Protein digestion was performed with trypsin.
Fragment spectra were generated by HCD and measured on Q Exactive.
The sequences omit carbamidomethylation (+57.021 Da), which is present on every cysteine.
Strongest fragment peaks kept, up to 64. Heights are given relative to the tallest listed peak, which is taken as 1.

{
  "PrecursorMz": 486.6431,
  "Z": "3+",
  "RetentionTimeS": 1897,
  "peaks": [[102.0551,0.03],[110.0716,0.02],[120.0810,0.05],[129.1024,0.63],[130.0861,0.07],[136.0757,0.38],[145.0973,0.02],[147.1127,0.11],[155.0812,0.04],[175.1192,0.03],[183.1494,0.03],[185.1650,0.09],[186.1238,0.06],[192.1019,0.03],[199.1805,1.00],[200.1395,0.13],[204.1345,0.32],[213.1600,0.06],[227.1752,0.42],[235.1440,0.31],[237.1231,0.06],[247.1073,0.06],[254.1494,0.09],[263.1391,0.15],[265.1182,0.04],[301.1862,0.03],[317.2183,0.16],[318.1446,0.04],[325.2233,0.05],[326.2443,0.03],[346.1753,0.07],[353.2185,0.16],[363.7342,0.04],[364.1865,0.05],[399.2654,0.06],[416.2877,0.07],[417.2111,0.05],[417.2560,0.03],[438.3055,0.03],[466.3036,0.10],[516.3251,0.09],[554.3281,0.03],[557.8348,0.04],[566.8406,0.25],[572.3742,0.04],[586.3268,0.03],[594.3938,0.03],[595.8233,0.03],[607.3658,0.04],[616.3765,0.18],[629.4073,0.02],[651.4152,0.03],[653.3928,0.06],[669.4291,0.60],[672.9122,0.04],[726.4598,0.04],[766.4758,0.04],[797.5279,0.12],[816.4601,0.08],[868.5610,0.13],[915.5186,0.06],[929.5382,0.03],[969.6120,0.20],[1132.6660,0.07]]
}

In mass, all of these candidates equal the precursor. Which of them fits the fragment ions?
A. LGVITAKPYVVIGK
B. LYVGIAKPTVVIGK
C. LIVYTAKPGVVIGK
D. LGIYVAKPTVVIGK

Candidate C: LIVYTAKPGVVIGK. Matched b and y ions by option: 5 for A, 5 for B, 16 for C and 5 for D.

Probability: 99%
What each peak is: y1-H2O = 129.1024, y1-NH3 = 130.0861, imm(Y) = 136.0757, y1 = 147.1127, int. PG = 155.0812, int. IV-CO = 185.1650, y2-H2O = 186.1238, a2 = 199.1805, int. AK = 200.1395, y2 = 204.1345, int. IV = 213.1600, b2 = 227.1752, int. VY-CO = 235.1440, int. YT-CO = 237.1231, int. YT-H2O = 247.1073, int. PGV = 254.1494, int. VY = 263.1391, int. YT = 265.1182, int. TAK = 301.1862, y3 = 317.2183, b3 = 326.2443, int. VYT-H2O = 346.1753, int. PGVV = 353.2185, int. VYT = 364.1865, y8(2+) = 399.2654, y4 = 416.2877, int. PGVVI = 466.3036, y11-H2O(2+) = 557.8348, y11(2+) = 566.8406, y6 = 572.3742, y12-H2O(2+) = 607.3658, y12(2+) = 616.3765, y7 = 669.4291, y13(2+) = 672.9122, y8 = 797.5279, y9 = 868.5610, y10 = 969.6120, y11 = 1132.6660